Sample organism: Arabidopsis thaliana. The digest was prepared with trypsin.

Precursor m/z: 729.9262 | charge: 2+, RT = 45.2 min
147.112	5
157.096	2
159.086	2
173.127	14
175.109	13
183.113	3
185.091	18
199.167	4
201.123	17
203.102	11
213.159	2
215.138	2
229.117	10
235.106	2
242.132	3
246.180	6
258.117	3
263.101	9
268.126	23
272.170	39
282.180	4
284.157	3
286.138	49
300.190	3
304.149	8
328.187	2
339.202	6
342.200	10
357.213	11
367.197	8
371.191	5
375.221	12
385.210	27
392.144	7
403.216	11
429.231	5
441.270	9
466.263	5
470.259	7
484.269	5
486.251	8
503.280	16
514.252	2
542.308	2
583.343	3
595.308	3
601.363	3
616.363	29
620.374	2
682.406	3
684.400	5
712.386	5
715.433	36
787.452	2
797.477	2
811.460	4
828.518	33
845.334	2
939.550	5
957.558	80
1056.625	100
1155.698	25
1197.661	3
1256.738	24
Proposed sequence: TTTVVEIVLQEVK, probability 99%
Mods: none
Formula: C65H115N15O22
Calculated mass: 1457.8341 Da
Precursor mass error: +2.6 ppm
Backbone bonds with an ion: 11 of 12
Peak identities: 147.112 [y1]; 173.127 [int TV-28]; 175.109 [a2]; 183.113 [int TV-18]; 185.091 [b2-18]; 201.123 [int TV]; 203.102 [b2]; 213.159 [int IV]; 229.117 [int VE]; 246.180 [y2]; 282.180 [int TVV-18]; 286.138 [b3-18]; 300.190 [int TVV]; 304.149 [b3]; 328.187 [int VVE]; 342.200 [int VEI]; 357.213 [y3-18]; 371.191 [int LQE]; 375.221 [y3]; 385.210 [b4-18]; 403.216 [b4]; 429.231 [int TVVE]; 441.270 [int VVEI]; 470.259 [int VLQE]; 484.269 [b5-18]; 486.251 [y4-17]; 503.280 [y4]; 616.363 [y5]; 715.433 [y6]; 828.518 [y7]; 939.550 [y8-18]; 957.558 [y8]; 1056.625 [y9]; 1155.698 [y10]; 1256.738 [y11]